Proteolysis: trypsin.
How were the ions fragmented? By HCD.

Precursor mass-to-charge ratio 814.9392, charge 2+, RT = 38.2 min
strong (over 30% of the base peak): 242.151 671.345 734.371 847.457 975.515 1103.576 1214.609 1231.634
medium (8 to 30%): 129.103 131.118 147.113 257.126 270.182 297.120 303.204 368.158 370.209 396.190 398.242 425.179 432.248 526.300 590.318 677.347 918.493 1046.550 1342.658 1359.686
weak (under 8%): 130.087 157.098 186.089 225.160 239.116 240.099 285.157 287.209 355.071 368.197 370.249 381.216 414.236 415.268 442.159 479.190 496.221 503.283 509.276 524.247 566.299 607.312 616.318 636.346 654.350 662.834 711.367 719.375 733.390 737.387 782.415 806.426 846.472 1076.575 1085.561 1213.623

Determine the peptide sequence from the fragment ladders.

The precursor appears at m/z 814.9392 with charge 2+; its neutral mass is 1627.864 Da.

y series, C-terminal residue first, counted from water plus a proton (19.018):
y1 147.113: +128.095 = K
y ion 303.204: +156.091 = a gap (could be R, or G + V, in either order)
y ion 432.248: +129.044 = maybe E
y ion 503.283: +71.035 = A
y ion 590.318: +87.035 = S
y ion 677.347: +87.029 = S
y ion 734.371: +57.024 = G
y ion 847.457: +113.086 = L/I
y ion 918.493: +71.036 = A
y ion 975.515: +57.022 = G
y ion 1046.550: +71.035 = A
y ion 1103.576: +57.026 = G
y ion 1231.634: +128.058 = Q
y ion 1359.686: +128.052 = Q
From the final y ion to the full peptide (MH+): 269.19 = a gap (could be L/I + R, in either order)

With a proton (1.007) as the starting point, the b ladder from the N-terminus reads:
b ion 157.098: +156.091 = a gap (could be R, or G + V, in either order)
b ion 270.182: +113.084 = L/I
b ion 398.242: +128.060 = Q
b ion 526.300: +128.058 = Q
b ion 782.415: +256.115 = maybe Q + Q

Partial sequence: [gap 156.091]LQQGAGALGSSA[gap 129.044][gap 156.091]K. Each L may be isoleucine.

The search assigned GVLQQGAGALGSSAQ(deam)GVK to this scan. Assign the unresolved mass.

156.091 Da is GV, whose residues add up to 156.090.
129.044 Da is Q(deam), whose residues add up to 129.043.
156.091 Da is GV, whose residues add up to 156.090.
Whole peptide: calculated 1627.853 Da, measured 1627.864.

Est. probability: 99%
Fragment ions: 1103.576: y(13) | 975.515: y(11) | 734.371: y(8) | 242.151: int LQ | 847.457: y(9) | 1231.634: y(14) | 1214.609: y(14)-NH3 | 671.345: y(15)-H2O(2+) | 1046.550: y(12) | 270.182: b(3) | 918.493: y(10) | 303.204: y(3) | 398.242: b(4) | 526.300: b(5) | 257.126: int QQ | 677.347: y(7) | 590.318: y(6) | 129.103: a(2) | 370.209: int LQQ | 147.113: y(1) | 1359.686: y(15) | 432.248: y(4) | 1342.658: y(15)-NH3 | 607.312: y(14)-H2O(2+) | 157.098: b(2) | 1085.561: y(13)-H2O | 1213.623: y(14)-H2O | 509.276: b(5)-NH3 | 503.283: y(5) | 636.346: b(7)-H2O | 130.087: y(1)-NH3 | 782.415: b(9) | 381.216: b(4)-NH3 | 616.318: y(14)(2+) | 370.249: a(4) | 566.299: b(6)-NH3 | 806.426: prec-NH3(2+) | 414.236: y(4)-H2O | 186.089: int QG